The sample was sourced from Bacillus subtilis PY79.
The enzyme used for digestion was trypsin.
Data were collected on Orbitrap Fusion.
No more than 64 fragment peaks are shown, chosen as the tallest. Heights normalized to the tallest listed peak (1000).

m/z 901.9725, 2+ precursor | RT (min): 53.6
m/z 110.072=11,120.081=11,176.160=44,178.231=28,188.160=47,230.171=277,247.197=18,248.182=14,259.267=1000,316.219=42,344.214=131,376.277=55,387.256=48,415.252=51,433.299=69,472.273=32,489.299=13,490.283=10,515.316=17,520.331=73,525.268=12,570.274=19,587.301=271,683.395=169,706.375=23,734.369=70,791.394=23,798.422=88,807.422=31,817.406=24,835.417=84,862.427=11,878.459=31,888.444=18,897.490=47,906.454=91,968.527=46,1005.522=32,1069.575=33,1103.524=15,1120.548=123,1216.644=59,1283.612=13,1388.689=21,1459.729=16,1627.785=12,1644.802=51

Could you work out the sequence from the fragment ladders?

The precursor has m/z 901.9725 and charge 2+, which gives a neutral mass of 1801.930 Da.

y ions, from the C-terminus, starting at water plus a proton (19.018):
y1 376.277: +357.259 = K(+229.16)
y2 433.299: +57.022 = G
y3 520.331: +87.032 = S
y4 683.395: +163.064 = Y
y5 798.422: +115.027 = D
y6 897.490: +99.068 = V
y7 968.527: +71.037 = A
y8 1069.575: +101.048 = T
y9 1216.644: +147.069 = F
y11 1388.689: +172.045 = a mass that would fit D + G
y12 1459.729: +71.040 = A
The gap from the last y ion to the whole peptide (MH+) is 343.21, which corresponds to N with the terminal +229.16

b series (read from the N-terminus; start 1.007, a proton):
b1 344.214: +343.207 = N with the terminal +229.16
b2 415.252: +71.038 = A
b3 472.273: +57.021 = G
b4 587.301: +115.028 = D
b5 734.369: +147.068 = F
b6 835.417: +101.048 = T
b7 906.454: +71.037 = A
b8 1005.522: +99.068 = V
b9 1120.548: +115.026 = D
b10 1283.612: +163.064 = Y
From the last b ion to the whole peptide (MH+, less water): 501.32 = a stretch that the mass alone does not identify

(tmt)-NAGDFTAVDYSGK(tmt) is the matched peptide, and its calculated mass is 1801.925 Da.

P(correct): 99%
Explained peaks: 376.277 y1; 433.299 y2; 520.331 y3; 683.395 y4; 798.422 y5; 897.490 y6; 968.527 y7; 1069.575 y8; 1216.644 y9; 1388.689 y11; 1459.729 y12; 344.214 b1; 415.252 b2; 472.273 b3; 587.301 b4; 734.369 b5; 835.417 b6; 906.454 b7; 1005.522 b8; 1120.548 b9; 1283.612 b10; 570.274 b4-17; 817.406 b6-18; 888.444 b7-18; 1103.524 b9-17; 316.219 a1; 387.256 a2; 706.375 a5; 807.422 a6; 878.459 a7; 120.081 Imm-F; 230.171 whole tag